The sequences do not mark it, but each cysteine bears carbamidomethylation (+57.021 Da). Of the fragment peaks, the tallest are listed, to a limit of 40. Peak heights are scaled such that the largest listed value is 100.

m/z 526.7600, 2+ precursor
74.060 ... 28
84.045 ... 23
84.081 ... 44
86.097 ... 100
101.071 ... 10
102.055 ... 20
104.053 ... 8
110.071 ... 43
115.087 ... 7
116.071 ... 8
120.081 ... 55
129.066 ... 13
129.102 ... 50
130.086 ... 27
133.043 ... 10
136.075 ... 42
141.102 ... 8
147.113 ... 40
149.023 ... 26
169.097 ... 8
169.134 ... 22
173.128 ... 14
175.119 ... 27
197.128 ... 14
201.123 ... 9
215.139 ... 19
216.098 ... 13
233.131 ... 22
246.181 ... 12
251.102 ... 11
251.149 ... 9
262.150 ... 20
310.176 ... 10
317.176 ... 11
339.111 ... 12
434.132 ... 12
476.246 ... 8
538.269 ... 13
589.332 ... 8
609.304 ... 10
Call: TNLDAPMYK
Assignment confidence: 0.99
Mods: none | Elemental formula: C46H73N11O15S | Calculated mass: 1051.5008 Da | Mass error: +4.4 ppm | Matched intensity: 46% | Bonds covered: 5 of 8 | From protein: Prolyl endopeptidase (W8GKU3) | Organism: Schistosoma mansoni | Neutral mass: 1051.505 Da
Peak annotations: {"74.060": "a(1)", "84.081": "Imm-K-NH3", "86.097": "Imm-L/I", "104.053": "Imm-M", "129.102": "y(1)-H2O", "130.086": "y(1)-NH3", "136.075": "Imm-Y", "147.113": "y(1)", "216.098": "b(2)", "310.176": "y(2)", "538.269": "y(4)", "609.304": "y(5)"}

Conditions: This sample is of Schistosoma mansoni origin. Proteins were subjected to digestion with trypsin.